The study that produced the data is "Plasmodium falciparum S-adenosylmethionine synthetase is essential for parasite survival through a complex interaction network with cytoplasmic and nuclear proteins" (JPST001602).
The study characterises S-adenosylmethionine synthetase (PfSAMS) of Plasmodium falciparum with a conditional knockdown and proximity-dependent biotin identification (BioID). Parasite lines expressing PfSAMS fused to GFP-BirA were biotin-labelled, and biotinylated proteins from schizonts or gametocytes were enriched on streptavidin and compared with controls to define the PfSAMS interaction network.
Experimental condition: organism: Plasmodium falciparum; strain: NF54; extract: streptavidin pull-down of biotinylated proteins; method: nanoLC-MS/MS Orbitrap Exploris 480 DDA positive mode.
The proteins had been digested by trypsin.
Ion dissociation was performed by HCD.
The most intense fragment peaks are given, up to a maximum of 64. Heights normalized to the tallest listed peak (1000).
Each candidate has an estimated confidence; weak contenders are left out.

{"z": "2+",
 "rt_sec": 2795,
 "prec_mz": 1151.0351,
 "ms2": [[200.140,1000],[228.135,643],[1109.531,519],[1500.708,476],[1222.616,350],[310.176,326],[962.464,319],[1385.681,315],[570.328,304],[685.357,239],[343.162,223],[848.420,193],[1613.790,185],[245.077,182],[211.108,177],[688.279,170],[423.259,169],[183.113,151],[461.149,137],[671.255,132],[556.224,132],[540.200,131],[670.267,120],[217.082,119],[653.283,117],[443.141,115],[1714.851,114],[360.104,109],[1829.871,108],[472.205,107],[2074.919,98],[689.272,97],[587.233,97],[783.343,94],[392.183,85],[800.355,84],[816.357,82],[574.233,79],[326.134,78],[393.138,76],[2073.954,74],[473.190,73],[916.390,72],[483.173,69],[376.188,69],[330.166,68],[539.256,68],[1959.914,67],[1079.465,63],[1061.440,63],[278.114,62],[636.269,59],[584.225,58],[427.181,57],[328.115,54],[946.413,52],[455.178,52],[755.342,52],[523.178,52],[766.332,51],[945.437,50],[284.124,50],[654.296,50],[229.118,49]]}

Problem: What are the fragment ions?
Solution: y2 +YK at 310.176, y3 +L at 423.259, y4 +F at 570.328, y5 +D at 685.357, y6 +Y at 848.420, y7 +N at 962.464, y8 +F at 1109.531, y9 +L at 1222.616, y10 +Y at 1385.681, y11 +D at 1500.708, y12 +L at 1613.790, y13 +T at 1714.851, y14 +D at 1829.871, y16 +DE at 2073.954, b2 +NL at 228.135, b3 +D at 343.162, b4 +E at 472.205, b5 +D at 587.233, b6 +T at 688.279, b8 +LD at 916.390, b9 +Y at 1079.465, y7-NH3 at 945.437, b2-NH3 at 211.108, b3-NH3 at 326.134, b4-NH3 at 455.178, b6-H2O at 670.267, b6-NH3 at 671.255, b9-H2O at 1061.440, a2 at 200.140, int DT at 217.082, int LD at 229.118, int DE at 245.077, int NY at 278.114, int DTL at 330.166, int DED at 360.104, int DFL at 376.188, int LDY at 392.183, int NYD at 393.138, int DEDT at 461.149, int LDED at 473.190

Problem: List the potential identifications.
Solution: NLDEDTLDYLFNYDFLYK
Chance of being right: 99%
Runners-up: none in contention

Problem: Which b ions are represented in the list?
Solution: b2, b3, b4, b5, b6, b8 and b9.

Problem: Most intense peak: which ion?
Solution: The signal at m/z 200.140 is annotated a2: the first 2 residues (NL), charge 1+, minus CO.

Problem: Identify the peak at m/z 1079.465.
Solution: The peak at m/z 1079.465 comes from b9, that is, the first 9 residues (NLDEDTLDY), charge 1+.